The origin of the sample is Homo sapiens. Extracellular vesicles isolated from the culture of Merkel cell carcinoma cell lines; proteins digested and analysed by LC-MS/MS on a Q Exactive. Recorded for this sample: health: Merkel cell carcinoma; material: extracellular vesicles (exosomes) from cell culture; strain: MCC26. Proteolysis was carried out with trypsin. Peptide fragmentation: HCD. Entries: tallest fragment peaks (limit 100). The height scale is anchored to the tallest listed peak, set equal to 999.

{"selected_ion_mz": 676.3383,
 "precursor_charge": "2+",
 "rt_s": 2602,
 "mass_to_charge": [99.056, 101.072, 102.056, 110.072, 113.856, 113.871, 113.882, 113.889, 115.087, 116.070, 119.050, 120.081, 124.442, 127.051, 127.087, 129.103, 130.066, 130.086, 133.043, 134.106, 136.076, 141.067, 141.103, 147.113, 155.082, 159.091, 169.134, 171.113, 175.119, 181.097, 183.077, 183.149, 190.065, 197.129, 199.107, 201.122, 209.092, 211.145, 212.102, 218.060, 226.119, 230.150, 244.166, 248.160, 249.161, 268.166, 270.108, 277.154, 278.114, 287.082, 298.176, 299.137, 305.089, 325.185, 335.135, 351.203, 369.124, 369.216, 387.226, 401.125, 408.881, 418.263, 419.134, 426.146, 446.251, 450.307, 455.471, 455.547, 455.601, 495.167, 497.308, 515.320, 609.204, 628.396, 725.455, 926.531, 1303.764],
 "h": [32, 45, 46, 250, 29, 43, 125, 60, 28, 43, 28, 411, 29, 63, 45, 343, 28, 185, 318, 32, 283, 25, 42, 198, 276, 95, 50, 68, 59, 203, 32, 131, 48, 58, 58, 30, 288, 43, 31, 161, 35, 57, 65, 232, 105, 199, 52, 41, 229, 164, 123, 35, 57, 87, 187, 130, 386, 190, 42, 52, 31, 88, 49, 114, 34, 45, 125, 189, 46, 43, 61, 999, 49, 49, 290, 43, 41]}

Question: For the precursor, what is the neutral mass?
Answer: The calculation (m/z − 1.00728) × 2 returns 1350.662 Da.

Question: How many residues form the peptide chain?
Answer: A total of 13 residues.

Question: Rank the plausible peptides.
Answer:
* [-17.0265]-QPC[+57.0215]GSNPLPGLTK, very high, 99%

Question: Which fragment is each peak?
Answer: imm. Q 101.07 | y1-18 129.10 | y1-17 130.09 | imm. C(cam) 133.04 | y1 147.11 | a2 181.10 | b2 209.09 | y2-18 230.15 | y2 248.16 | internal LPG 268.17 | internal C[+57.0215]GS-18 287.08 | internal SNP 299.14 | internal C[+57.0215]GS 305.09 | internal NPL 325.19 | b3 369.12 | internal PGLT 369.22 | y4 418.26 | internal C[+57.0215]GSN 419.13 | b4 426.15 | b5-18 495.17 | y5-18 497.31 | y5 515.32 | b6-18 609.20 | y6 628.40 | y7 725.46 | y9 926.53

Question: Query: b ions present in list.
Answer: b2, b3 and b4.